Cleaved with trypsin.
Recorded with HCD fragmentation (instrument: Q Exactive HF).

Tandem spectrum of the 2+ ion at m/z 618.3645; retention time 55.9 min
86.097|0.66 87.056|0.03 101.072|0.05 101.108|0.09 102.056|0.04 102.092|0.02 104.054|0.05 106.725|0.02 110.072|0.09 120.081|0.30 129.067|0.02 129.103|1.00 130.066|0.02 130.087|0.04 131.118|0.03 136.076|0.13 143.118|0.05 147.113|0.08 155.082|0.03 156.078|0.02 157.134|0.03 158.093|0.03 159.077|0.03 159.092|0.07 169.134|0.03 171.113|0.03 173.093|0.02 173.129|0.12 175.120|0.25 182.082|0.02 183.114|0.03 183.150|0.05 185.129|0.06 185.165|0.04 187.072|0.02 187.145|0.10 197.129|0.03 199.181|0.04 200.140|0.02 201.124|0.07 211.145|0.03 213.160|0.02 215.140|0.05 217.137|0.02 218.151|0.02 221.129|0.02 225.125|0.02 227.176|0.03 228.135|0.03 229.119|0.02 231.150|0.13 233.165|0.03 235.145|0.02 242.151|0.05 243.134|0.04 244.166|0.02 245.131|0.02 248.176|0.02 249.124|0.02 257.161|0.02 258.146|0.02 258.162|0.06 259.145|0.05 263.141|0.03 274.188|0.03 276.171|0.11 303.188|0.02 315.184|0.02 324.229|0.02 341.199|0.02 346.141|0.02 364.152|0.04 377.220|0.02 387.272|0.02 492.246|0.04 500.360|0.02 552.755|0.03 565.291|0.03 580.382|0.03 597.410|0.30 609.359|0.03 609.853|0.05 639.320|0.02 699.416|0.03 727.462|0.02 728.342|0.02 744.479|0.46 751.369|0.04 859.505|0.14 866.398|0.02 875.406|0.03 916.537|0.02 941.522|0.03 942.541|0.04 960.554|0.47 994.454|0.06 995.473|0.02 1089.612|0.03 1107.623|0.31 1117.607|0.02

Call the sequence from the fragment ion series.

The precursor, m/z 618.3645 with charge state 2+, has neutral mass 1234.714 Da.

y fragments, read from the C-terminus, starting with one water and one proton (19.018):
y1 175.120: +156.102 = R
y2 274.188: +99.068 = V
y3 387.272: +113.084 = L/I
y4 500.360: +113.088 = L/I
y5 597.410: +97.050 = P
y6 744.479: +147.069 = F
y7 859.505: +115.026 = D
y8 960.554: +101.049 = T
y9 1107.623: +147.069 = F
Spacing between the final y ion and MH+: 128.10 = K

The b series goes from the N-terminus, and its starting value is a proton (1.007):
b2 276.171: +275.164 = a gap consistent with F + K
b3 377.220: +101.049 = T
b4 492.246: +115.026 = D
b5 639.320: +147.074 = F

The spectrum is assigned to KFTDFPLLVR, calculated mass 1234.707 Da. The ladders do not distinguish L from I.

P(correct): 0.99
Peak assignments: y(1) at 175.120, y(2) at 274.188, y(3) at 387.272, y(4) at 500.360, y(5) at 597.410, y(6) at 744.479, y(7) at 859.505, y(8) at 960.554, y(9) at 1107.623, b(2) at 276.171, b(3) at 377.220, b(4) at 492.246, b(5) at 639.320, y(1)-NH3 at 158.093, y(2)-NH3 at 257.161, y(5)-NH3 at 580.382, y(8)-H2O at 942.541, y(9)-H2O at 1089.612, b(2)-H2O at 258.162, b(2)-NH3 at 259.145, a(1) at 101.108, a(2) at 248.176, p-H2O^2+ at 609.359, p-NH3^2+ at 609.853, int. PL-CO at 183.150, int. LV-CO at 185.165, int. LL-CO at 199.181, int. PL at 211.145, int. LV at 213.160, int. FT-CO at 221.129, int. LL at 227.176, int. FP at 245.131, int. FT at 249.124, int. PLL at 324.229, int. FTD-H2O at 346.141, int. FTD at 364.152, imm L/I at 86.097, imm F at 120.081